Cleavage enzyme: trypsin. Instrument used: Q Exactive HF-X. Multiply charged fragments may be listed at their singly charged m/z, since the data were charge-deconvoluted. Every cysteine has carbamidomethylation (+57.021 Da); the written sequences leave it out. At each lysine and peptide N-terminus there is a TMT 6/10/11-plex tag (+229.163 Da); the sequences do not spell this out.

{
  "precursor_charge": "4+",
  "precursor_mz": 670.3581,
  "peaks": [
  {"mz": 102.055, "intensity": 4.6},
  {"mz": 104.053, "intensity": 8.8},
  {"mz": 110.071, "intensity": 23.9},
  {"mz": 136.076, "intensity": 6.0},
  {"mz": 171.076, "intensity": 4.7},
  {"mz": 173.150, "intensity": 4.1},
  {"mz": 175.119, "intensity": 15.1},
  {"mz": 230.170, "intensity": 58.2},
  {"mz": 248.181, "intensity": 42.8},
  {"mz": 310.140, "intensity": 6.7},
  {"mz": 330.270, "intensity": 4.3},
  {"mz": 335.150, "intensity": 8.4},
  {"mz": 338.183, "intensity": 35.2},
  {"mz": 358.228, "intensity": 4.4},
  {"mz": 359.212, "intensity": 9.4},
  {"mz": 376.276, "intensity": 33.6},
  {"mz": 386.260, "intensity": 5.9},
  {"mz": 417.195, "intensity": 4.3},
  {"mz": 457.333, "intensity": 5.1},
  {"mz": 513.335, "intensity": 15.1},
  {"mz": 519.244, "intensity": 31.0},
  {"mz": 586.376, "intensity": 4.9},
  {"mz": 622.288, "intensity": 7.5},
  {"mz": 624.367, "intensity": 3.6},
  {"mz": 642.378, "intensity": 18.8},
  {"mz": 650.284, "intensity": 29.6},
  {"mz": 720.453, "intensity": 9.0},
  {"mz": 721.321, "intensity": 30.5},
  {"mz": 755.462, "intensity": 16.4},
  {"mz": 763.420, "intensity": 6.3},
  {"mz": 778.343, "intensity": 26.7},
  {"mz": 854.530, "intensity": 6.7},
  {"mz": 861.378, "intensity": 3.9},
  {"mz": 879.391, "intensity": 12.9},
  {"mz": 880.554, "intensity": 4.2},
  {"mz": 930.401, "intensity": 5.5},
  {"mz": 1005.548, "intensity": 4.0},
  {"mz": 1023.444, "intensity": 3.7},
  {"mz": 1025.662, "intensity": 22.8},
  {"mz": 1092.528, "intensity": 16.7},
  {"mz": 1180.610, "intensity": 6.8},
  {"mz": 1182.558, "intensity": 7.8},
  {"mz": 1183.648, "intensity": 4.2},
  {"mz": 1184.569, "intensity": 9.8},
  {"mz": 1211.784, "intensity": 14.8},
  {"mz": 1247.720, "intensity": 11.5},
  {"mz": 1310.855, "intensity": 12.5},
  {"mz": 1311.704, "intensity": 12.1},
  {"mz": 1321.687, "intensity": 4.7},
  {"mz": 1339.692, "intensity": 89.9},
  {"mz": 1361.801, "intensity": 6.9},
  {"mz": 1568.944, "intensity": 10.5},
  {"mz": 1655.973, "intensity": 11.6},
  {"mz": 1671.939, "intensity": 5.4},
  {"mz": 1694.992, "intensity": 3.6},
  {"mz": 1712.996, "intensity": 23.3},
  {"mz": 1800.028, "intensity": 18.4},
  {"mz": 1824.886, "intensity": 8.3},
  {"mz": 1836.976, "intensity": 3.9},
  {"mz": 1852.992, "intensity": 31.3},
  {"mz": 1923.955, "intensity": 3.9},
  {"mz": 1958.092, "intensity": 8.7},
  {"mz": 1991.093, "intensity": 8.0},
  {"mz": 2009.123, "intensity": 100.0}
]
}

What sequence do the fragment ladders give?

The 4+ precursor at m/z 670.3581 corresponds to a neutral mass of 2677.403 Da.

The y series is read from the C-terminus and starts from water plus a proton (19.018):
y1 376.276: +357.258 = K(+229.16)
y2 513.335: +137.059 = H
y3 642.378: +129.043 = E
y4 755.462: +113.084 = L/I
y5 854.530: +99.068 = V
y6 1211.784: +357.254 = K(+229.16)
y7 1310.855: +99.071 = V
y9 1568.944: +258.089 = perhaps E + E
y10 1655.973: +87.029 = S
y11 1712.996: +57.023 = G
y12 1800.028: +87.032 = S
y14 1958.092: +158.064 = a mass that would fit A + S, or G + T
The whole peptide (MH+) lies 720.32 above the last y ion, matching an unassigned stretch

We read the b series from the N-terminus, starting from a proton (1.007):
b1 359.212: +358.205 = E with the terminal +229.16
b2 519.244: +160.032 = C(+57.02)
b3 650.284: +131.040 = M
b4 721.321: +71.037 = A
b5 778.343: +57.022 = G
b6 879.391: +101.048 = T
b8 1023.444: +144.053 = a mass that would fit G + S
b? 1824.886: +801.442 = an unassigned stretch
b? 1923.955: +99.069 = V

Result: ECMAGTSGS{258.089}VKVLEHK, incomplete where a mass is shown. L = Leu or Ile.

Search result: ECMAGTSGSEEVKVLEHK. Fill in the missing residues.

- EE: calculated 258.085, observed 258.089
The peptide's calculated mass is 2677.402 Da.

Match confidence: firm
Annotation: y1+ +K (376.276) | y2+ +H (513.335) | y3+ +E (642.378) | y4+ +L (755.462) | y5+ +V (854.530) | y6+ +K (1211.784) | y7+ +V (1310.855) | y8++ +E (720.453) | y9+ +E (1568.944) | y10+ +S (1655.973) | y11+ +G (1712.996) | y12+ +S (1800.028) | y14+ +GT (1958.092) | b1+ +E (359.212) | b2+ +C (519.244) | b3+ +M (650.284) | b4+ +A (721.321) | b5+ +G (778.343) | b6+ +T (879.391) | b8+ +SG (1023.444) | b13+ (1824.886) | b14+ +V (1923.955) | y3-H2O+ (624.367) | y11-H2O+ (1694.992) | b6-H2O+ (861.378) | a3+ (622.288) | int(VK) (457.333) | int(EVK) (586.376) | immonium E (102.055) | immonium M (104.053) | immonium H (110.071) | tag ion (230.170)